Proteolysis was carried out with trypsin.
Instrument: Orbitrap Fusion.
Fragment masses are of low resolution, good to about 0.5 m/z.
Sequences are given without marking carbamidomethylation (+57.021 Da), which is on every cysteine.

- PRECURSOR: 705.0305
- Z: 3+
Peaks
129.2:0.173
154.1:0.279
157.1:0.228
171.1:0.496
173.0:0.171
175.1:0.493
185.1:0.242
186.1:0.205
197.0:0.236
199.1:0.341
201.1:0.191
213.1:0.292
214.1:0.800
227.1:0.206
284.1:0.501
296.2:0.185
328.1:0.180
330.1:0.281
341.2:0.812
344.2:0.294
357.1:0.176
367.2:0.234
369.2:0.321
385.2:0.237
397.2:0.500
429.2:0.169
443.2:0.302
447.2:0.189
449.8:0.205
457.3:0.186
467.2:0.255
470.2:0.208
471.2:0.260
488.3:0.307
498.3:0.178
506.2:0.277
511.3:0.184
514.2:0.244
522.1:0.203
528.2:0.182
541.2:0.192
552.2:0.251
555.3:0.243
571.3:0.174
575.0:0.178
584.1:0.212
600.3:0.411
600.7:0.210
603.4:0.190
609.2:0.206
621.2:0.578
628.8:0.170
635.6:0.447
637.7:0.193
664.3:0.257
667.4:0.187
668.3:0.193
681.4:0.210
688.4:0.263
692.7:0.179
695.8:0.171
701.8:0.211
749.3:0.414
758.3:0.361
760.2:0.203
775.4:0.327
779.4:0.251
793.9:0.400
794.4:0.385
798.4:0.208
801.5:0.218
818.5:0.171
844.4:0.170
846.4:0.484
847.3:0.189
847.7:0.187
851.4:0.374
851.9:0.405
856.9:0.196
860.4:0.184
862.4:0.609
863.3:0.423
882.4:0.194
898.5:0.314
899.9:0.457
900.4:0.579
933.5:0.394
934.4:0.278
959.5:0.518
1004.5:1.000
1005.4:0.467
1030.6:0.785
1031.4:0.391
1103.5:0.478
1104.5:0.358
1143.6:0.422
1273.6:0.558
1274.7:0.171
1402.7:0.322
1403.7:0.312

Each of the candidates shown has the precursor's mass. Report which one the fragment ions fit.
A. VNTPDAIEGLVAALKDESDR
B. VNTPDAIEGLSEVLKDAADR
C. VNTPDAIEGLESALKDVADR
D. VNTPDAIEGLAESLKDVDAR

Option A: VNTPDAIEGLVAALKDESDR. The b and y ions that match come to 20 for A, 13 for B, 14 for C and 15 for D.

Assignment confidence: very strong, 99%
Matched peaks: 175.1 [y1]; 214.1 [b2]; 467.2 [y8++]; 506.2 [y4]; 552.2 [y10++]; 555.3 [b11++]; 609.2 [y11++]; 621.2 [y5]; 701.8 [y13++]; 749.3 [y6]; 758.3 [y14++]; 793.9 [y15++]; 844.4 [y7-H2O]; 851.4 [y16++]; 862.4 [y7]; 863.3 [y7 M+1]; 900.4 [y17++]; 933.5 [y8]; 934.4 [y8 M+1]; 1004.5 [y9]; 1005.4 [y9 M+1]; 1103.5 [y10]; 1104.5 [y10 M+1]; 1273.6 [y12]; 1274.7 [y12 M+1]; 1402.7 [y13]; 1403.7 [y13 M+1]